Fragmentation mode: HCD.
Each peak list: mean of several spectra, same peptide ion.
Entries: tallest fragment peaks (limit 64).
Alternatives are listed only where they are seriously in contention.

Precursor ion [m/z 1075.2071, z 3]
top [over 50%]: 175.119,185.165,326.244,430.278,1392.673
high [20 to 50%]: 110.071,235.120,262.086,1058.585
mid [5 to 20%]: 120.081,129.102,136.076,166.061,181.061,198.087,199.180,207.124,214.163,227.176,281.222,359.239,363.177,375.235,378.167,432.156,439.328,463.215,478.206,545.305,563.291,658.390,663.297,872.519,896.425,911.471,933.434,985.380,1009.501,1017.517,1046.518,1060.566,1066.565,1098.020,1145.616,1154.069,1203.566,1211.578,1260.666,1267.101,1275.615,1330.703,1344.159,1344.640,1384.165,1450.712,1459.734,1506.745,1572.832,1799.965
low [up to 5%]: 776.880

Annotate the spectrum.
  175.119 y1
  359.239 y3
  430.278 y4
  545.305 y5
  658.390 y6
  872.519 y8
  1058.585 y10
  1145.616 y11
  1330.703 y13
  1459.734 y14
  1572.832 y15
  1799.965 y18
  1098.020 y21++
  1344.640 y25++
  326.244 b3
  439.328 b4
  776.880 b14++
  207.124 y4-NH3++
  1203.566 y23-NH3++
  1267.101 y24-H2O++
  1384.165 y26-H2O++
  185.165 a2
  199.180 int(IL-CO)
  227.176 int(IL)
  235.120 int(PH)
  363.177 int(PHQ)
  478.206 int(PHQD)
  110.071 immonium H

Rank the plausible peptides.
1. IVILPHQDLC(ph)PDGAVLEANSGETILDAALR (prob. 0.99)

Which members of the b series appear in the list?
b3, b4 and b14.

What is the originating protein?
2Fe-2S ferredoxin (fdx, P0A9R4), residues 4 to 33.

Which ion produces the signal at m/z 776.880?
m/z 776.880 corresponds to b14++, i.e. the first 14 residues (IVILPHQDLCPDGA), charge 2+.